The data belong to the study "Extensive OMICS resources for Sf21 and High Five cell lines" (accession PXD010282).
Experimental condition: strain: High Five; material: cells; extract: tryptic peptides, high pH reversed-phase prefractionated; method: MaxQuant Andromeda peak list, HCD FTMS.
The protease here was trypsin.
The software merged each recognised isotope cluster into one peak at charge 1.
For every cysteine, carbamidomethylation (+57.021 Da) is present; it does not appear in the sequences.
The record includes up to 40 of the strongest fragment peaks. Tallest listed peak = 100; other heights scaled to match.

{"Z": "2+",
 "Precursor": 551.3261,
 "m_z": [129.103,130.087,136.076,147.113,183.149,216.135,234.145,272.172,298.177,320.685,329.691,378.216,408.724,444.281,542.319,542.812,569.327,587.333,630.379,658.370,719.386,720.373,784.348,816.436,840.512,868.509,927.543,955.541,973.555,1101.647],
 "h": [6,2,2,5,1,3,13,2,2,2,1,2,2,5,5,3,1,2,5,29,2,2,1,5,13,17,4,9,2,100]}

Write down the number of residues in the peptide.
It has 10 residues.

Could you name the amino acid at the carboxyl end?
The residue is lysine (K).

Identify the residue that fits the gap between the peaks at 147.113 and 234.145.
Difference 87.032, in line with serine (S) (residue mass 87.032).

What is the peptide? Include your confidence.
{"RVLMSAPLSK": "high"}

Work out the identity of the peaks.
129.103 y1-H2O | 130.087 y1-NH3 | 147.113 y1 | 216.135 y2-H2O | 234.145 y2 | 298.177 int. PLS | 320.685 b6-H2O 2+ | 329.691 b6 2+ | 378.216 b7 2+ | 444.281 y4 | 542.319 precursor-H2O 2+ | 542.812 precursor-NH3 2+ | 569.327 b5-H2O | 587.333 b5 | 630.379 a6 | 658.370 b6 | 840.512 a8 | 868.509 b8 | 927.543 a9 | 955.541 b9 | 1101.647 precursor

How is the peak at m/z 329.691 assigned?
The peak at m/z 329.691 is b6 2+: the first 6 residues (RVLMSA), charge 2+.

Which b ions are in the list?
b5, b6, b7, b8 and b9.

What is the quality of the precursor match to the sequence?
Expected m/z 551.3261; deviation 0.0 ppm.

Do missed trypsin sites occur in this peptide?
missed=1; after R1.